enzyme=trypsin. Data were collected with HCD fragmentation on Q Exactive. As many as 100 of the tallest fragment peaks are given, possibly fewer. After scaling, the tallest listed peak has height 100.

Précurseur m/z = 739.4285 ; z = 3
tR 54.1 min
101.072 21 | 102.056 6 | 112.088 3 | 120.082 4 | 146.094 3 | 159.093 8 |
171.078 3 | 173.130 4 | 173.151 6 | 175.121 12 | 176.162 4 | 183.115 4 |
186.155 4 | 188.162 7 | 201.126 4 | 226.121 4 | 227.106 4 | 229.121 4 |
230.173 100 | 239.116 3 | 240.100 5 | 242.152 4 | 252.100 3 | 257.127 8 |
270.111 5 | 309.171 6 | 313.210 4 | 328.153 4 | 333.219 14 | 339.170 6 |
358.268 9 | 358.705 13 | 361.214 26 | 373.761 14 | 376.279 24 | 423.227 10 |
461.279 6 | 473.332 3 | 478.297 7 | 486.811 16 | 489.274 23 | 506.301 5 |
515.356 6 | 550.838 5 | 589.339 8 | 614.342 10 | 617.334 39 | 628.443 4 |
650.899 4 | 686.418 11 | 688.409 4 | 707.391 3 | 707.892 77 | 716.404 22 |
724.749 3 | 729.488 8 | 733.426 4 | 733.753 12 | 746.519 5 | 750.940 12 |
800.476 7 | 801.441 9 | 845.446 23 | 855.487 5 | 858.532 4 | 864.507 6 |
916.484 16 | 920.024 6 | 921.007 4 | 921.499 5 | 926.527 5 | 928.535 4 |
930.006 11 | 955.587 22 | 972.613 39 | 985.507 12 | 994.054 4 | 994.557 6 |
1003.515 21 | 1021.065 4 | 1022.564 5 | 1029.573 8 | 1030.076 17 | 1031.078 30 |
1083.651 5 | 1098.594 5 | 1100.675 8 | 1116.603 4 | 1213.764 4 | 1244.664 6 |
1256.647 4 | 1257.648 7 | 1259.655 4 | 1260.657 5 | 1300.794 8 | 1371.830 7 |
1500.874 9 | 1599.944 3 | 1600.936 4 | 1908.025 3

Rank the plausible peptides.
#1 (tmt)-MQQVEASLQPETLRK(tmt)	0.99

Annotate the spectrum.
ion	m/z
Imm-Q	101.07
Imm-E	102.06
Imm-R-NH3	112.09
int(SL-CO)	173.13
int(SL-H2O)	183.12
int(SL)	201.13
int(QP)	226.12
int(PE)	227.11
int(VE)	229.12
whole tag	230.17
int(LQ)	242.15
int(QQ)	257.13
int(PET)	328.15
a1	333.22
y1-H2O	358.27
b1	361.21
y4++	373.76
y1	376.28
a2	461.28
y6-NH3++	478.30
y6++	486.81
b2	489.27
y2-NH3	515.36
y7++	550.84
a3	589.34
b3	617.33
y3-NH3	628.44
y9++	650.90
y10++	686.42
a4	688.41
b4	716.40
y4-NH3	729.49
precursor-H2O+++	733.43
precursor-NH3+++	733.75
y4	746.52
y11++	750.94
y12++	800.48
b5	845.45
y5-NH3	858.53
y13++	864.51
b6	916.48
y14-NH3++	920.02
b14++	921.01
y14++	928.54
y6-NH3	955.59
y6	972.61
b7-H2O	985.51
b7	1003.52
y7-NH3	1083.65
b8-H2O	1098.59
y7	1100.68
b8	1116.60
y8	1213.76
b9	1244.66
y9	1300.79
y10	1371.83
y11	1500.87
y12	1599.94
y12 13C	1600.94